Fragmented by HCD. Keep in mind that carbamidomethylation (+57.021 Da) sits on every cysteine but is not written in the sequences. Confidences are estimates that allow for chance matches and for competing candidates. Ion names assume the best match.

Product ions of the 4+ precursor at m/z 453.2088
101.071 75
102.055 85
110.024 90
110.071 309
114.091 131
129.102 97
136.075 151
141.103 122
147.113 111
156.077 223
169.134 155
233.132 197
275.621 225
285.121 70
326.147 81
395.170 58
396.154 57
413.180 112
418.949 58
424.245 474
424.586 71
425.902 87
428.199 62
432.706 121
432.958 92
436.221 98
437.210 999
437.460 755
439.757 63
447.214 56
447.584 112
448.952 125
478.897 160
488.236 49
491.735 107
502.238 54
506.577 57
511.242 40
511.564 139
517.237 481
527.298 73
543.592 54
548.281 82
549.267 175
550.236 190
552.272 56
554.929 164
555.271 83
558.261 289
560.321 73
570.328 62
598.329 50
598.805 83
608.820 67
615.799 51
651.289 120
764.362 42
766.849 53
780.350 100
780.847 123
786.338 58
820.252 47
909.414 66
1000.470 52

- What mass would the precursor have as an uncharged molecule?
  Subtract 1.00728 from the m/z and multiply the result by 4: 1808.806 Da.

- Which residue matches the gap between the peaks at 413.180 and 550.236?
  Here the gap is 137.056, a match for histidine (H) with its residue mass of 137.059.

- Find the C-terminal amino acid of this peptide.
  Histidine (H).

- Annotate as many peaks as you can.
  y1 +H 156.08, y2 +E 285.12, y3 +Q 413.18, y4 +H 550.24, y4(2+) 275.62, y5 +T 651.29, y5(2+) 326.15, y6 +L 764.36, y7(2+) +E 447.21, y8(2+) +Q 511.24, y11(3+) +ERQ 478.90, y12(3+) +D 517.24, y13(3+) +I 554.93, y3-18 395.17, y3-17 396.15, y8-18(2+) 502.24, y12-17(2+) 766.85, a2 233.13, parent-64(4+) 437.21, parent-17(4+) 448.95, imm Q 101.07, imm E 102.06, imm H 110.07, parent-64(4+) M+1 437.46

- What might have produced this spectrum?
    M[+15.9949]IDERQQELTHQEH (confident, 99%)

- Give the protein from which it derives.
  Vinculin (VCL, P18206), residues 174 to 187.